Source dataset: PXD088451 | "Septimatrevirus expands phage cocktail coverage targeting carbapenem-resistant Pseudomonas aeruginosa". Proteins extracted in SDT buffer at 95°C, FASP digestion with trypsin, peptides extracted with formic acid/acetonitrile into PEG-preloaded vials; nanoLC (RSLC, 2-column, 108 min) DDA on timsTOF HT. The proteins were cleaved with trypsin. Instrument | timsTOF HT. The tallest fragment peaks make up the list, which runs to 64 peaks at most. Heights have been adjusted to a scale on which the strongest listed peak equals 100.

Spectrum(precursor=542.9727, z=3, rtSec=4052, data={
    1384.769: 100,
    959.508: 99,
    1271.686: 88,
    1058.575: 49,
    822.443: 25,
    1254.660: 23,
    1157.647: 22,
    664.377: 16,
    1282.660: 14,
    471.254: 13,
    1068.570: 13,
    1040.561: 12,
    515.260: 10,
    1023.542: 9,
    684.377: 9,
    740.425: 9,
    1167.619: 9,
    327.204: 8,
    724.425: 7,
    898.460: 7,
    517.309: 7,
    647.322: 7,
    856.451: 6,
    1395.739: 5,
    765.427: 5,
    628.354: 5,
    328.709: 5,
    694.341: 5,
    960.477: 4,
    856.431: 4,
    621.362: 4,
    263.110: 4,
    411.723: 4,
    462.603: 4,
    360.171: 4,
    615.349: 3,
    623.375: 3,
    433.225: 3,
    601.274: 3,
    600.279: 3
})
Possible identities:
1. EIINVVHGTFTQLR | 0.99
Formula: C73H119N21O21; Mass error: +4.5 ppm; Neutral mass: 1625.896 Da
Ions assigned:
517.31 y4
664.38 y5 +F
765.43 y6 +T
822.44 y7 +G
411.72 y7^2
959.51 y8 +H
1058.58 y9 +V
1157.65 y10 +V
1271.69 y11 +N
1384.77 y12 +I
471.25 y8-H2O^2
1040.56 y9-H2O
1254.66 y11-NH3
684.38 y12-NH3^2
740.43 y13-H2O^2
327.20 internal INV